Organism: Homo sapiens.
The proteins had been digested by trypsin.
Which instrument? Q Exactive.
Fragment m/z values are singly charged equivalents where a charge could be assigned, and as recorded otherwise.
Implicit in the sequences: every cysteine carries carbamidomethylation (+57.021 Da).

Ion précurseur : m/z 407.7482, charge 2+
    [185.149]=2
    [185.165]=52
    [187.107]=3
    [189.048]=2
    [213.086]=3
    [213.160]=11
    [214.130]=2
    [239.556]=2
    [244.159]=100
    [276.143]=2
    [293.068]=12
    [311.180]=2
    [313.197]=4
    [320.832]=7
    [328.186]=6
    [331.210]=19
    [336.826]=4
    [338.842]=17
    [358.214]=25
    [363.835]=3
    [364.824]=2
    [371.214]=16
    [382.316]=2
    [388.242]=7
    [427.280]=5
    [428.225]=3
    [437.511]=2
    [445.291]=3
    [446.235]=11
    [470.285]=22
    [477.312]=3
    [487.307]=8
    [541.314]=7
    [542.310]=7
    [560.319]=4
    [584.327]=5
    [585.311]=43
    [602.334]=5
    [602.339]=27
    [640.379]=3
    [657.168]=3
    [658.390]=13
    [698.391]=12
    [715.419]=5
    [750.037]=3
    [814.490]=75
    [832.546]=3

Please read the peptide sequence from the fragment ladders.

Precursor m/z = 407.7482, charge = 2+, neutral mass = 813.482 Da.

y series, C-terminal residue first, counted from water plus a proton (19.018):
y ion 388.242: +369.224 = an unassigned stretch
y ion 487.307: +99.065 = V
y ion 602.339: +115.032 = D
y ion 715.419: +113.080 = L/I
Last y ion to whole peptide (MH+): 99.07 = V

Here is the b series, read from the N-terminus and starting from a proton (1.007):
b2 213.160: +212.153 = a gap consistent with L/I + V
b3 328.186: +115.026 = D
b ion 640.379: +312.193 = maybe R + R
(MH+ - H2O) less the final b ion: 156.10 = R

Given the precursor mass, the b ion at 640.379 and the y ion at 388.242 break bonds that are 213.12 apart: a gap consistent with G + R, or N + V

So far the sequence reads VLDV[213.12]R, with masses in place of the unread parts. Read L as L or I.

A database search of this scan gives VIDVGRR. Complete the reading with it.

Gap 213.12 -> GR (213.123)
Total: 813.482 Da calculated, 813.482 Da from the precursor.

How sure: confident
Peak assignments:
y3	388.242
y4	487.307
y4++	244.159
y5	602.339
y6	715.419
y6++	358.214
b2	213.160
b3	328.186
b6	640.379
y3-NH3	371.214
y4-NH3	470.285
y5-H2O	584.327
y5-NH3	585.311
y6-NH3	698.391
a2	185.165
p	814.490
internal-GR	214.130
internal-VGR	313.197
internal-DVGR	428.225